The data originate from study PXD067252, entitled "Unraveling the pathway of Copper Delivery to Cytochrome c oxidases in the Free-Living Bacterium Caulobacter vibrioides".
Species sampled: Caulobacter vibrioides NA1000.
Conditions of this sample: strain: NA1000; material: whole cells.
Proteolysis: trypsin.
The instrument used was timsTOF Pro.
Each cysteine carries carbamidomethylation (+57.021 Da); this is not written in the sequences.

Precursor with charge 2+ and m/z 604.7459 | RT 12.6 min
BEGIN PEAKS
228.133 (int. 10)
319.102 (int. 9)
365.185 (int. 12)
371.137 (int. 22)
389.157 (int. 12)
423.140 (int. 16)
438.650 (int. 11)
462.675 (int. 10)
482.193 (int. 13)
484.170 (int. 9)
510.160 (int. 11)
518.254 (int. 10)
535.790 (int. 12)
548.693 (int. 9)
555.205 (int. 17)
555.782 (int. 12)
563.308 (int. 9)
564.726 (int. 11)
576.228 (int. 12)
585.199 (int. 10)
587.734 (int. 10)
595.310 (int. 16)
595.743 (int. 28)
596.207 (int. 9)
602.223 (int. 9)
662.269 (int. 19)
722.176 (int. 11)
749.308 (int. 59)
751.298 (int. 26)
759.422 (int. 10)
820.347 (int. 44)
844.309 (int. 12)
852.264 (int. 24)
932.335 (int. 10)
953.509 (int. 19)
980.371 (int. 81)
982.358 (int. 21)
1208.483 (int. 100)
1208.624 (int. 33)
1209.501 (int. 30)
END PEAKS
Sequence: EVCASCHSMK - 0.99
PTMs: only the fixed ones
Elemental formula: C46H77N15O17S3
Calculated mass: 1207.4784 Da
Error: -1.0 ppm
Bonds covered: 5 of 9
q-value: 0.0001
Organism: Caulobacter vibrioides
Residues whose order the peaks leave open: E1-V2, C6-H7, S8-K10
Peaks accounted for:
y3: 365.185
b3-H2O: 371.137
prec-H2O++: 595.743
y5: 662.269
y6: 749.308
y7: 820.347
b7: 844.309
y8: 980.371
prec: 1208.483